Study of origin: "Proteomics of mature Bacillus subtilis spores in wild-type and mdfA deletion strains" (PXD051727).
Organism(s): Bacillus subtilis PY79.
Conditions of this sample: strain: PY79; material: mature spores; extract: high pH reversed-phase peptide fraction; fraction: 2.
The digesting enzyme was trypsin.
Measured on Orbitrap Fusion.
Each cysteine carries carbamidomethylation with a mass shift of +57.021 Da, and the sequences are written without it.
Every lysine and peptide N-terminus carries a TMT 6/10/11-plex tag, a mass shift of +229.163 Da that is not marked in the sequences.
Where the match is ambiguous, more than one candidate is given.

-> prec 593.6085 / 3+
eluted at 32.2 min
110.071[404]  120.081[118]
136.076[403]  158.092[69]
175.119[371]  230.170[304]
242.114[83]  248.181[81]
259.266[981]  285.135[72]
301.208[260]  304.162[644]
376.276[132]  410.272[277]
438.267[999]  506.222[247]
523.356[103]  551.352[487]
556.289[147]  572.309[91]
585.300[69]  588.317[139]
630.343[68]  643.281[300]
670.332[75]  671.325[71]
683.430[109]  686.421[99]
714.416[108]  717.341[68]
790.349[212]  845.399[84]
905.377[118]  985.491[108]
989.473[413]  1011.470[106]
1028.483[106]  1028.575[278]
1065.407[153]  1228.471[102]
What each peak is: 175.119 (y1 +R) | 304.162 (y2 +E) | 506.222 (y4 +SD) | 643.281 (y5 +H) | 790.349 (y6 +F) | 905.377 (y7 +D) | 1065.407 (y8 +C) | 1228.471 (y9 +Y) | 301.208 (b1 +A) | 438.267 (b2 +H) | 551.352 (b3 +L) | 714.416 (b4 +Y) | 989.473 (b6 +CD) | 158.092 (y1-NH3) | 410.272 (a2) | 523.356 (a3) | 686.421 (a4) | 285.135 (int FH) | 110.071 (imm. H) | 120.081 (imm. F) | 136.076 (imm. Y) | 230.170 (whole tag)
Best hit: AHLYCDFHSDER
Confidence in the match: 0.99
Not ruled out: n/a
Formula: C74[13C]4H112N21[15N]O24S
Monoisotopic mass: 1777.8045 Da
Mass error: -0.5 ppm
Matched intensity: 69%
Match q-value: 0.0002
Taxon: Bacillus subtilis
Observed mass: 1777.804 Da